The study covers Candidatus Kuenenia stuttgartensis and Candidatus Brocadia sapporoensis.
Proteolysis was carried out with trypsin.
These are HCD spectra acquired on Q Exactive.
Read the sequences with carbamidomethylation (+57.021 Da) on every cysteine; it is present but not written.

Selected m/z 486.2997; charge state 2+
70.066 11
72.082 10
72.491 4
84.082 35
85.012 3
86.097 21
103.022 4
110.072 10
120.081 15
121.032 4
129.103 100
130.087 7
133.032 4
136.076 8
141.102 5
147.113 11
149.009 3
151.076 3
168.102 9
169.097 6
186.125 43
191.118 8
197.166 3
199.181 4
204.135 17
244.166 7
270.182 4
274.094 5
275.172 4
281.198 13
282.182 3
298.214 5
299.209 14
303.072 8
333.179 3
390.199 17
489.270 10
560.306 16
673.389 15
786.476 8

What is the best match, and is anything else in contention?
GKIIAVGEGK (0.99)

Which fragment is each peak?
immonium V (72.082), immonium K-17 (84.082), immonium L/I (86.097), y1-18 (129.103), y1-17 (130.087), y1 (147.113), b2-17 (169.097), b2 (186.125), y2 (204.135), b3-18 (281.198), b3-17 (282.182), IIA internal (298.214), b3 (299.209), y3 (333.179), y4 (390.199), y5 (489.270), y6 (560.306), y7 (673.389), y8 (786.476)

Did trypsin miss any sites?
Yes; the enzyme missed 1, after K2.

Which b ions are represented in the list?
b2 and b3.